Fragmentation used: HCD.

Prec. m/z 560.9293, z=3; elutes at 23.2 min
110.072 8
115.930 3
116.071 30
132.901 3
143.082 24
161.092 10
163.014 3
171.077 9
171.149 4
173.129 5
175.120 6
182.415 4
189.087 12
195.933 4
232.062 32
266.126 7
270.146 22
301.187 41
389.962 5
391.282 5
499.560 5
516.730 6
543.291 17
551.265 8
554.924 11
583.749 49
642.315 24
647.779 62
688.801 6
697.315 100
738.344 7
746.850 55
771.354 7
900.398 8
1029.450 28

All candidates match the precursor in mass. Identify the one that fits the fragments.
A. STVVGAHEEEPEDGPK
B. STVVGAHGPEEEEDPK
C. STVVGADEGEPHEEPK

Option A.

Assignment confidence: 99%
Peak identities: {"imm H": 110.072, "a2": 161.092, "b2-H2O": 171.077, "b2": 189.087, "internal-GAH": 266.126, "b3-H2O": 270.146, "y3": 301.187, "parent-H2O³⁺": 554.924, "y10²⁺": 583.749, "y6": 642.315, "y12²⁺": 647.779, "y13-NH3²⁺": 688.801, "y13²⁺": 697.315, "y14-NH3²⁺": 738.344, "y14²⁺": 746.850, "y7": 771.354, "y8": 900.398, "y9": 1029.450}